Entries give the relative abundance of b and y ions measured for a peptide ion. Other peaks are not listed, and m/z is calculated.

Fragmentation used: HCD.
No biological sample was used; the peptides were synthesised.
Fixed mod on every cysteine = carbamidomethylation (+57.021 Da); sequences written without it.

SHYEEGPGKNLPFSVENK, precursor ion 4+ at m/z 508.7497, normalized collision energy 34
147.113;50.63[y1] 225.098;94.92[b2]
261.156;58.89[y2] 288.653;4.21[y5(2+)]
329.151;52.44[b9(3+)] 352.138;2.24[b6(2+)]
388.162;32.35[b3] 390.198;41.94[y3]
410.714;13.33[y7(2+)] 443.910;1.63[y12(3+)]
489.267;33.86[y4] 493.222;21.50[b9(2+)]
517.204;24.06[b4] 550.244;66.75[b10(2+)]
576.299;100.00[y5] 606.786;72.61[b11(2+)]
646.247;17.82[b5] 665.362;4.24[y12(2+)]
703.268;19.93[b6] 723.367;29.81[y6]
728.846;2.65[b13(2+)] 820.420;12.08[y7]
857.342;13.44[b8] 985.437;12.72[b9]

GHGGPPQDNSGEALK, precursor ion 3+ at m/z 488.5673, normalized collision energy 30
147.113;10.82[y1] 195.088;6.81[b2]
203.595;29.91[b5(2+)] 252.122;46.29[b6(2+)]
260.197;7.64[y2] 309.131;20.64[b4]
316.151;7.06[b7(2+)] 331.234;9.27[y3]
373.664;5.53[b8(2+)] 406.183;100.00[b5]
460.277;1.66[y4] 474.202;1.76[b10(2+)]
503.236;21.51[b6] 517.298;22.08[y5]
529.759;4.16[y10(2+)] 578.286;1.58[y11(2+)]
604.330;30.32[y6] 631.295;7.87[b7]
718.373;30.18[y7] 746.322;5.85[b8]
833.400;59.42[y8] 961.458;6.68[y9]

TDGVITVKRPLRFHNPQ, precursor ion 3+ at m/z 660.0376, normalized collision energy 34
147.076;11.80[y1] 217.082;29.93[b2]
244.129;40.94[y2] 274.103;46.51[b3]
358.172;3.35[y3] 373.172;8.87[b4]
486.256;1.27[b5] 495.231;1.55[y4]
582.823;2.96[y9(2+)] 642.299;1.64[y5]
646.870;5.05[y10(2+)] 696.405;9.88[y11(2+)]
746.928;59.08[y12(2+)] 803.470;100.00[y13(2+)]
810.970;2.68[b14(2+)] 853.005;12.18[y14(2+)]
867.992;8.14[b15(2+)] 881.515;75.44[y15(2+)]
939.029;25.10[y16(2+)] 1008.537;9.68[y8]

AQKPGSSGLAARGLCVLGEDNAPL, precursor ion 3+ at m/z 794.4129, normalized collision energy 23
200.103;3.38[b2] 229.155;100.00[y2]
300.192;3.96[y3] 328.198;1.28[b3]
414.235;0.34[y4] 562.812;0.69[b12(2+)]
569.304;0.30[b6] 647.865;2.09[b14(2+)]
656.336;0.42[b7] 713.358;0.64[b8]
715.326;0.61[y7] 727.880;3.11[b15(2+)]
777.414;6.68[b16(2+)] 826.442;0.39[b9]
828.410;0.97[y8] 833.956;13.73[b17(2+)]
834.941;2.83[y16(2+)] 862.467;3.07[b18(2+)]
897.479;0.35[b10] 926.989;4.97[b19(2+)]
927.478;5.83[y9] 950.483;0.34[y19(2+)]
968.516;0.57[b11] 984.502;5.18[b20(2+)]
1027.520;1.12[y21(2+)] 1041.523;10.74[b21(2+)]
1077.042;80.86[b22(2+)] 1087.509;0.28[y10]
1125.568;0.28[b23(2+)] 1553.822;0.31[b16]

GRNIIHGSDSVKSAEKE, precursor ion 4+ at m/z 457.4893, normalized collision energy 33
148.060;53.81[y1] 214.130;3.55[b2]
276.155;36.67[y2] 328.173;20.40[b3]
346.204;38.21[b6(2+)] 374.714;22.77[b7(2+)]
395.719;3.19[y7(2+)] 405.198;13.71[y3]
418.230;17.00[b8(2+)] 425.205;13.24[y12(3+)]
439.235;11.21[y8(2+)] 441.257;65.09[b4]
451.241;8.89[b13(3+)] 474.920;6.65[b14(3+)]
475.744;92.09[b9(2+)] 476.235;51.12[y4]
496.748;7.37[y9(2+)] 517.934;8.66[b15(3+)]
519.260;100.00[b10(2+)] 540.264;2.18[y10(2+)]
554.341;85.35[b5] 560.632;15.00[b16(3+)]
563.267;58.89[y5] 568.775;31.27[y11(2+)]
568.794;31.27[b11(2+)] 632.841;5.90[b12(2+)]
637.305;24.85[y12(2+)] 676.357;3.58[b13(2+)]
748.421;2.48[b7] 776.397;3.32[b15(2+)]
950.480;3.81[b9] 1037.512;3.32[b10]
1136.543;4.75[y11] 1136.581;4.75[b11]

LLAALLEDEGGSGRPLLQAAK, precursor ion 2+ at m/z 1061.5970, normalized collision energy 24
147.113;13.45[y1] 218.150;23.57[y2]
227.175;20.80[b2] 289.187;45.04[y3]
298.213;36.13[b3] 369.250;94.43[b4]
417.246;43.19[y4] 482.334;100.00[b5]
530.330;19.60[y5] 595.418;45.70[b6]
642.357;10.97[y13(2+)] 699.870;6.11[y14(2+)]
724.460;29.17[b7] 740.394;5.74[b15(2+)]
740.466;71.88[y7] 764.392;12.20[y15(2+)]
796.936;7.55[b16(2+)] 820.934;29.44[y16(2+)]
839.487;54.44[b8] 877.476;29.00[y17(2+)]
896.568;8.45[y8] 912.994;55.91[y18(2+)]
917.507;24.63[b18(2+)] 948.513;73.39[y19(2+)]
953.026;42.97[b19(2+)] 968.530;25.42[b9]
988.544;14.44[b20(2+)] 1005.055;9.52[y20(2+)]
1025.551;8.98[b10] 1040.621;18.47[y10]
1082.573;8.01[b11] 1097.643;20.09[y11]
1154.664;79.15[y12] 1169.605;7.10[b12]
1283.707;82.81[y13] 1382.727;71.34[b14]
1398.734;59.77[y14] 1527.776;65.14[y15]
1592.864;12.51[b16] 1640.860;50.44[y16]
1705.948;24.88[b17] 1753.944;10.38[y17]
1824.981;3.99[y18] 1834.007;18.21[b18]
1905.044;10.72[b19] 1976.081;6.10[b20]

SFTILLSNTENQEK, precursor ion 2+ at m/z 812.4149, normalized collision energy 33
147.113;12.09[y1] 235.108;43.75[b2]
276.155;12.13[y2] 336.155;74.76[b3]
404.214;17.54[y3] 449.239;30.47[b4]
518.257;36.08[y4] 562.324;15.09[b5]
647.299;15.06[y5] 675.408;3.27[b6]
748.347;19.34[y6] 862.390;28.69[y7]
949.422;100.00[y8] 1062.506;78.22[y9]
1175.590;56.20[y10] 1288.674;8.83[y11]
1389.722;6.12[y12]

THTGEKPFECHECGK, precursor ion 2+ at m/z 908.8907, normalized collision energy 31
147.113;2.06[y1] 204.134;5.23[y2]
239.114;100.00[b2] 340.162;35.52[b3]
364.165;37.96[y3] 397.183;4.41[b4]
493.208;17.96[y4] 526.226;27.10[b5]
630.266;12.01[y5] 646.282;2.45[y10(2+)]
654.321;28.10[b6] 727.312;7.39[b12(2+)]
751.373;1.93[b7] 789.837;25.73[y13(2+)]
807.327;9.99[b13(2+)] 835.838;8.13[b14(2+)]
858.367;14.42[y14(2+)] 898.442;4.91[b8]
919.340;7.60[y7] 1027.484;7.65[b9]
1066.408;4.18[y8] 1163.461;81.10[y9]
1187.515;4.61[b10] 1291.556;16.00[y10]
1324.574;6.46[b11] 1453.616;9.20[b12]
1477.620;19.47[y12] 1578.667;23.03[y13]

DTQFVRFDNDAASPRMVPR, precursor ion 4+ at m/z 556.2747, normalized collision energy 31
175.119;4.56[y1] 217.082;12.81[b2]
272.172;2.63[y2] 345.140;4.43[b3]
378.221;1.90[y6(2+)] 421.737;2.61[y7(2+)]
457.255;9.16[y8(2+)] 492.774;29.69[y9(2+)]
502.281;0.69[y4] 544.607;20.32[y14(3+)]
550.287;8.43[y10(2+)] 577.630;34.79[y15(3+)]
607.309;10.70[y11(2+)] 626.653;100.00[y16(3+)]
664.822;3.56[y12(2+)] 669.339;80.96[y17(3+)]
703.022;0.90[y18(3+)] 738.357;3.54[y13(2+)]

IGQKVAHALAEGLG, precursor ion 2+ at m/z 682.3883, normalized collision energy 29
171.113;12.68[b2] 189.123;9.17[y2]
246.145;5.74[y3] 299.171;9.27[b3]
367.719;7.45[b7(2+)] 375.187;6.66[y4]
403.238;24.84[b8(2+)] 427.266;3.51[b4]
446.225;5.36[y5] 459.780;24.33[b9(2+)]
495.298;31.45[b10(2+)] 526.335;6.33[b5]
533.306;0.91[y11(2+)] 559.309;2.59[y6]
559.819;39.72[b11(2+)] 588.330;100.00[b12(2+)]
597.372;8.12[b6] 625.846;6.57[y13(2+)]
630.346;1.90[y7] 644.872;33.13[b13(2+)]
734.431;10.59[b7] 767.405;4.91[y8]
805.468;14.18[b8] 838.442;3.78[y9]
918.552;18.02[b9] 937.510;3.62[y10]
989.589;12.49[b10] 1065.605;4.09[y11]
1118.632;7.17[b11] 1175.653;12.28[b12]
1250.685;0.99[y13]

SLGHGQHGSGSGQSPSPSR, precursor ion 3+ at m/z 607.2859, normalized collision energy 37
175.119;10.10[y1] 201.123;11.68[b2]
262.151;2.82[y2] 272.148;18.59[y5(2+)]
315.664;5.11[y6(2+)] 359.204;23.90[y3]
387.686;10.74[b8(2+)] 395.204;6.57[b4]
431.202;8.78[b9(2+)] 446.236;23.84[y4]
452.225;5.76[b5] 459.712;4.22[b10(2+)]
503.228;5.02[b11(2+)] 531.739;10.41[b12(2+)]
543.289;100.00[y5] 580.284;7.82[b6]
595.768;6.58[b13(2+)] 620.787;10.49[y13(2+)]
630.321;58.79[y6] 713.327;4.88[y15(2+)]
717.343;7.89[b7] 758.379;8.07[y7]
781.856;5.42[y16(2+)] 810.367;20.48[y17(2+)]
815.401;18.21[y8] 902.433;6.87[y9]
959.454;17.00[y10] 1046.486;14.83[y11]
1062.471;3.38[b12] 1103.508;22.24[y12]
1190.530;3.83[b13] 1240.567;6.05[y13]